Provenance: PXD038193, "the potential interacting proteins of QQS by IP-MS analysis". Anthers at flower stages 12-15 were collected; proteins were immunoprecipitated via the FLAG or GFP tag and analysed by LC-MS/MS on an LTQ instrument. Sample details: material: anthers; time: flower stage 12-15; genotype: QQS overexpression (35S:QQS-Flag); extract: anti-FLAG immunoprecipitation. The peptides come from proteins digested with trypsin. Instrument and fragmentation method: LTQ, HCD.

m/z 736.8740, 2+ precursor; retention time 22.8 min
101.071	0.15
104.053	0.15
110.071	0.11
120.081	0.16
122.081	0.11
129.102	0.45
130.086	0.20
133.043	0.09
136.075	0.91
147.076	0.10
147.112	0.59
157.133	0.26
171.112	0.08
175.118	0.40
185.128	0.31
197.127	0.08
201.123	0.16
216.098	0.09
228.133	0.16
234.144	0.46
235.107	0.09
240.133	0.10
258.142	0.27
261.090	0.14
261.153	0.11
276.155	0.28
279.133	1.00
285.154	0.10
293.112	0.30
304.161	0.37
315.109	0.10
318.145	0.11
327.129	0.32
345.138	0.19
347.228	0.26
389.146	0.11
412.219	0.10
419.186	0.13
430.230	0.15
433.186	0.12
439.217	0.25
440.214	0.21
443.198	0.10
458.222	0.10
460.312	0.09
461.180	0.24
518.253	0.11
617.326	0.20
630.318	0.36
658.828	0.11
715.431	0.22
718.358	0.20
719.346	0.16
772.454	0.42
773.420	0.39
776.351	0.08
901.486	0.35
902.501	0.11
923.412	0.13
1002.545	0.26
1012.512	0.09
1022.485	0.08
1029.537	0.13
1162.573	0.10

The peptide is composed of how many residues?
15 residues long.

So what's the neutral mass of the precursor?
The calculation (m/z − 1.00728) × 2 returns 1471.733 Da.

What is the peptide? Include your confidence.
VGGPC(+57.02)TEGPGTIISK, 0.99

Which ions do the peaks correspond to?
ion	m/z
a2	129.102
y1-NH3	130.086
imm C(cam)	133.043
y1	147.112
y2	234.144
internal GPC(+57.02)	315.109
y3	347.228
y4	460.312
y12²⁺	630.318
y13²⁺	658.828
y7	715.431
y8	772.454
y10	1002.545
y11	1162.573